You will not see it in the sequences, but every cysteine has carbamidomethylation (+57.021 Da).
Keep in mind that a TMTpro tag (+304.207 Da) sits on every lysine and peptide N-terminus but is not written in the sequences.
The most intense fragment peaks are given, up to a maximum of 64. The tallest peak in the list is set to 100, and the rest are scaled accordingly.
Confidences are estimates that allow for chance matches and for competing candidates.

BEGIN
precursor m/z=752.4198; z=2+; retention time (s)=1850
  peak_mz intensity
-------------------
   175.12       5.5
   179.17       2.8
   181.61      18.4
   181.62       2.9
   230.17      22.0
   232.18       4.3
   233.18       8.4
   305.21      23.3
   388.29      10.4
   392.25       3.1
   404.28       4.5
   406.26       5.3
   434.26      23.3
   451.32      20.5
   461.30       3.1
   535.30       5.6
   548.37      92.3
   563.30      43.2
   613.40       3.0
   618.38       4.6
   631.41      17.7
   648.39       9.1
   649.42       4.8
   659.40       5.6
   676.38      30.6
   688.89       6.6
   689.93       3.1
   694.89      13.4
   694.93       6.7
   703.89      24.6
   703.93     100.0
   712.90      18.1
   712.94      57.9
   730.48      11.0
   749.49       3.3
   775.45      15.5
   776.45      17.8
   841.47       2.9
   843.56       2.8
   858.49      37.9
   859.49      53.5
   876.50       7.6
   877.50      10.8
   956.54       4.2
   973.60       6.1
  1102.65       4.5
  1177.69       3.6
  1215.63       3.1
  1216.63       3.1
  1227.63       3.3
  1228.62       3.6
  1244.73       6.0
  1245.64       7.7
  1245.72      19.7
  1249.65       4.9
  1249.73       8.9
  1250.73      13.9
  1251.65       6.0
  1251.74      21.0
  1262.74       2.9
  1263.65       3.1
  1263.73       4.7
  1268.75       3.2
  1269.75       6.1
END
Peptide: EEIVT(+79.97)PK 99%
Modified residues: phosphorylation on T5
Formula: C52[13C]14H113N10[15N]4O22P
Calculated monoisotopic mass: 1502.8243 Da
Precursor mass error: +0.5 ppm
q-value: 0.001
Protein match: Cyclin-dependent kinase 12 (CDK12, Q9NYV4)
Position in protein: 510-516
Measured neutral mass: 1502.825 Da
Residues whose order the peaks leave open: none
Peak annotations: cleaved tag at 305.21, a1 at 406.26, b1 at 434.26, y1 at 451.32, a2 at 535.30, y2 at 548.37, b2 at 563.30, y3-H3PO4 at 631.41, a3 at 648.39, b3 at 676.38, y4-H3PO4 at 730.48, b4 at 775.45, y5-H3PO4 at 843.56, b5-H3PO4 at 858.49

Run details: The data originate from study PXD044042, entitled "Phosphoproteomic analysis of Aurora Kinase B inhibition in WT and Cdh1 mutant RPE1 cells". The sample comes from Homo sapiens. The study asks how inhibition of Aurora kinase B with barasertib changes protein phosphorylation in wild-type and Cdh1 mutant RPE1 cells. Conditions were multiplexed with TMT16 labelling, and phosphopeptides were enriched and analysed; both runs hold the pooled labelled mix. Urea lysis, reduction/alkylation, LysC/trypsin digestion, TMT16 labelling, pooling, Fe-NTA phosphopeptide enrichment, StageTip desalting; hrMS2 on Orbitrap Eclipse (flow-through fractionated by basic reverse phase for RTS-SPS-MS3). The sample: strain: RPE1; material: cells; tmt mix: wild type and Cdh1 mutant, barasertib and untreated. Peptides were generated by digestion with trypsin. Fragment spectra were generated by HCD and measured on Orbitrap Eclipse.